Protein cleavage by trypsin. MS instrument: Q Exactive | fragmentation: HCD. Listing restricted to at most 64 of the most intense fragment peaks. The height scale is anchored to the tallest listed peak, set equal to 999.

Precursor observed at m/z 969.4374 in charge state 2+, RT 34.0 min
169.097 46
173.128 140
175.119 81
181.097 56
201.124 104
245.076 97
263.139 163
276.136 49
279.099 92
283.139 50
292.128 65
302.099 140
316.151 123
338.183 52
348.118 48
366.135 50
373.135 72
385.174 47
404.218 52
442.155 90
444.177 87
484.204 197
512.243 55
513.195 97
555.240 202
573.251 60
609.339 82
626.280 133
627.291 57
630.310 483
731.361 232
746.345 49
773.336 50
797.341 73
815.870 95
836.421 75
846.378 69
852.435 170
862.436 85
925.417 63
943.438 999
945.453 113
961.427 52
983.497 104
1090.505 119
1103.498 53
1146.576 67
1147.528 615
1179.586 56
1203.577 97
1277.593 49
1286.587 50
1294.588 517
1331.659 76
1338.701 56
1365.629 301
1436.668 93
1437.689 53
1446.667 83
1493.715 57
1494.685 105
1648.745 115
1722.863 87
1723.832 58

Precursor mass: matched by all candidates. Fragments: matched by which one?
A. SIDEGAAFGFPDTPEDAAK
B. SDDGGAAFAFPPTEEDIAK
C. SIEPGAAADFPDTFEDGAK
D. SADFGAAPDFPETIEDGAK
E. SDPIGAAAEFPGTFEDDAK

(A)
Totals of matched b and y ions: 13 for A, 1 for B, 1 for C, 0 for D and 0 for E.

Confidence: near certain
Identified fragments:
404.218	y4+
630.310	y6+
731.361	y7+
846.378	y8+
943.438	y9+
1090.505	y10+
1147.528	y11+
1294.588	y12+
1365.629	y13+
1436.668	y14+
201.124	b2+
316.151	b3+
573.251	b6+
484.204	b5-H2O+
555.240	b6-H2O+
626.280	b7-H2O+
173.128	a2+
245.076	int DE
276.136	int AFG
302.099	int DEG
373.135	int DEGA